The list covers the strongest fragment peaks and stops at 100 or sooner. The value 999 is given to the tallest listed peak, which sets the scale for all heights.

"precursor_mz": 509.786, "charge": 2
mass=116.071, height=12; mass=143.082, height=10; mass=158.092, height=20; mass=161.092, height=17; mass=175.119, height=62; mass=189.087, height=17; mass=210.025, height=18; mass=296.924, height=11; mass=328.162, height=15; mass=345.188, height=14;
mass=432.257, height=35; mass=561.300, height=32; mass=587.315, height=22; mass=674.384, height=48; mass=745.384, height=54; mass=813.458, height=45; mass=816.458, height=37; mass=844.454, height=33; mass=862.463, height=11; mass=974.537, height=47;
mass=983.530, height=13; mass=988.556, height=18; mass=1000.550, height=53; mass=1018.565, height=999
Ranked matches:
  STRIETGVR: 99%
Elemental formula: C41H75N15O15
Calculated mass: 1017.5567 Da
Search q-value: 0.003
Termini: one end was not made by the enzyme
Residues whose order the peaks leave open: S1-T2, T6-G7
What each peak is: parent 1018.565; y1 175.119; b7 745.384; y6 674.384; y7-NH3 813.458; a8 816.458; y4 432.257; b8 844.454; y5 561.300; b5 587.315; y1-NH3 158.092; a2 161.092; b2 189.087; b3-NH3 328.162; b3 345.188

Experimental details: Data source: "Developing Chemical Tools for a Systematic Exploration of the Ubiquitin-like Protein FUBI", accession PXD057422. organism=Homo sapiens. Experimental condition: strain: HEK293T; material: cell lysate pulldown; extract: neutravidin affinity pulldown. The digesting enzyme was trypsin. Measurements were performed with Orbitrap Exploris 480 as the instrument. Fragments with a clear isotope pattern were recalculated as singly charged ions.